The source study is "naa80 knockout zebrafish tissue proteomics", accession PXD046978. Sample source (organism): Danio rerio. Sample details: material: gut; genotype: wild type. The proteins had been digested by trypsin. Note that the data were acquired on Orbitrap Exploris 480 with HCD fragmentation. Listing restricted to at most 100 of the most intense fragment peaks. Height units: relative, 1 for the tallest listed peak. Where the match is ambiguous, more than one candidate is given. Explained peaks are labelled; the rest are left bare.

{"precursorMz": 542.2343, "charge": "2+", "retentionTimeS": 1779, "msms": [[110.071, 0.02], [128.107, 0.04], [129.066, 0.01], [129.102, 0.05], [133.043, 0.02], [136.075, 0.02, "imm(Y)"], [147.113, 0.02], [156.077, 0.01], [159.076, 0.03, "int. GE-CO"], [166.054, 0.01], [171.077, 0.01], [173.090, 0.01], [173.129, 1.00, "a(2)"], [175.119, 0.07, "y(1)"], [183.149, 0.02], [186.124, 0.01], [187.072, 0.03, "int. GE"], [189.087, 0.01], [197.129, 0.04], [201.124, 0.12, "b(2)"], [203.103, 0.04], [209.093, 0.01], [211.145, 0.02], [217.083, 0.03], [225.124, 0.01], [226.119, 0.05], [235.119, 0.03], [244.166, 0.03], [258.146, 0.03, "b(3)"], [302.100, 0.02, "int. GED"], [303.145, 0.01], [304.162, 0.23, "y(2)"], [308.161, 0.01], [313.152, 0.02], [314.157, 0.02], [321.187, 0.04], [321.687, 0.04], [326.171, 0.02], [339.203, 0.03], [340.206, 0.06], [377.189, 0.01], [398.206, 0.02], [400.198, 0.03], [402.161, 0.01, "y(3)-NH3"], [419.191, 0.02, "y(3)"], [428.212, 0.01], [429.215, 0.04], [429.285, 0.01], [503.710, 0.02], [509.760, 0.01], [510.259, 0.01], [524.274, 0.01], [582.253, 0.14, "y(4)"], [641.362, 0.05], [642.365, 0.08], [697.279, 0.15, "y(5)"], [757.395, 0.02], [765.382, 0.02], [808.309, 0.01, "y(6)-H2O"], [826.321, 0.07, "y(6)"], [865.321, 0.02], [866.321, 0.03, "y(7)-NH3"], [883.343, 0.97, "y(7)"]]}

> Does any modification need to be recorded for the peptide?
No.

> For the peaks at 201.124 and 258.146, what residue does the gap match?
The gap is 57.022, which matches glycine (G), residue mass 57.021.

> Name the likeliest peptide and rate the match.
SIGEDYDER - high, 99%

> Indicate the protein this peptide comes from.
Prohibitin 1 isoform X1 (phb, A0AC58IDC6), residues 108 to 116.

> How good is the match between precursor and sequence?
Theory gives m/z 542.2331; the error is then +2.2 ppm.

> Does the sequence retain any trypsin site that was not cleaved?
The peptide contains none.